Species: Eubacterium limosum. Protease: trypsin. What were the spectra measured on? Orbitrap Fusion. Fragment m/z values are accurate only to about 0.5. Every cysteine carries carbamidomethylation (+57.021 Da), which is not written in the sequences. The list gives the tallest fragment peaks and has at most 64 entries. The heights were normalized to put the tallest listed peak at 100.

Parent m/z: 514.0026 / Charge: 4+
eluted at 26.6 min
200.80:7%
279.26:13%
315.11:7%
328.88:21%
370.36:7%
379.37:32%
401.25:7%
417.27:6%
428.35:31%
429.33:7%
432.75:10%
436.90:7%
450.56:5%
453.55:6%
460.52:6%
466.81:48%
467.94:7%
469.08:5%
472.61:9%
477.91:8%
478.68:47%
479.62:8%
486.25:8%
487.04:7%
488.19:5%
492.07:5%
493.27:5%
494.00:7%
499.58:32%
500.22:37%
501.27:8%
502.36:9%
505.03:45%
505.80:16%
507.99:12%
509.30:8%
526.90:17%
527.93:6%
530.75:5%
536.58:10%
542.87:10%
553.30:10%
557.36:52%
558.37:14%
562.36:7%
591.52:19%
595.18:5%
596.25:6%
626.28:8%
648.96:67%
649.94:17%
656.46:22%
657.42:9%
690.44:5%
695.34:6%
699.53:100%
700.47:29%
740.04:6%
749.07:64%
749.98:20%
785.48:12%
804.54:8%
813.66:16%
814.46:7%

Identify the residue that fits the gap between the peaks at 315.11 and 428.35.
The spacing of 113.24 matches leucine or isoleucine (L/I), whose residue mass is 113.08.

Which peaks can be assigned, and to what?
526.90 y8^2+
591.52 y9^2+ +E
648.96 y10^2+ +D
699.53 y11^2+ +T
466.81 y11^3+
749.07 y12^2+ +V
813.66 y13^2+ +E
542.87 y13^3+
315.11 b3 +RGT
428.35 b4 +I
557.36 b5 +E
279.26 b5^2+
656.46 b6 +V
328.88 b6^2+
379.37 b7^2+ +T
436.90 b8^2+ +D
553.30 b14^3+
429.33 b4 M+1
558.37 b5 M+1
657.42 b6 M+1

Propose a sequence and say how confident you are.
RGTIEVTDEFEEIHSYK, 99%

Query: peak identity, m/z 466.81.
The ion y11^3+ accounts for m/z 466.81: the last 11 residues (TDEFEEIHSYK), charge 3+.

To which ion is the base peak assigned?
m/z 699.53 corresponds to y11^2+, i.e. the last 11 residues (TDEFEEIHSYK), charge 2+.

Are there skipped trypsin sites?
Uncut after R1; total 1.

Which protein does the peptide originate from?
Fibronectin type III domain protein (B2M23_20125, A0AAC9QXT7), residues 366 to 382.